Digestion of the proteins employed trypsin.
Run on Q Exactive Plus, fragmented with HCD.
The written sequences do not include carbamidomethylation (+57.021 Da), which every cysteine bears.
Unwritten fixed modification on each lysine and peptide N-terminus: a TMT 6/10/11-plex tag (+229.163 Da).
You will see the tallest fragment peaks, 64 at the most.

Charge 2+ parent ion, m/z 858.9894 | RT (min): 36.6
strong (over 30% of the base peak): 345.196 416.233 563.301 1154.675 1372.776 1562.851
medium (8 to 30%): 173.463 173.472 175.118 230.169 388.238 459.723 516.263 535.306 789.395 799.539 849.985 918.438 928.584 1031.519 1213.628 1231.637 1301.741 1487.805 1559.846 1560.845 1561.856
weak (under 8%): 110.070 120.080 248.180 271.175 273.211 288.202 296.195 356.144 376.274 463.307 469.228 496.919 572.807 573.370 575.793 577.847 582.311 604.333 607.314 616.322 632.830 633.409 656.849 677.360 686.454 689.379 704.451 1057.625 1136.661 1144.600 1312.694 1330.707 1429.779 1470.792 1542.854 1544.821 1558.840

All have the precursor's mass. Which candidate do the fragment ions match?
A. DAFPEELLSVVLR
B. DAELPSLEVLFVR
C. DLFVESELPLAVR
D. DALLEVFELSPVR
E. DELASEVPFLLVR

A, DAFPEELLSVVLR.

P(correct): 0.99
Marked peaks:
imm F	120.080
y1	175.118
cleaved tag	230.169
y2-NH3	271.175
y2	288.202
b1	345.196
internal-PEE	356.144
a2	388.238
b2	416.233
internal-PEEL	469.228
a3	535.306
b3	563.301
y5	573.370
y10^2	577.847
internal-PEELL	582.311
y6	686.454
b5	789.395
y7	799.539
precursor-H2O^2	849.985
b6	918.438
y8	928.584
b7	1031.519
y9	1057.625
y10-H2O	1136.661
b8	1144.600
y10	1154.675
b9-H2O	1213.628
b9	1231.637
y11	1301.741
b10-H2O	1312.694
b10	1330.707
y12	1372.776
b11	1429.779
b12	1542.854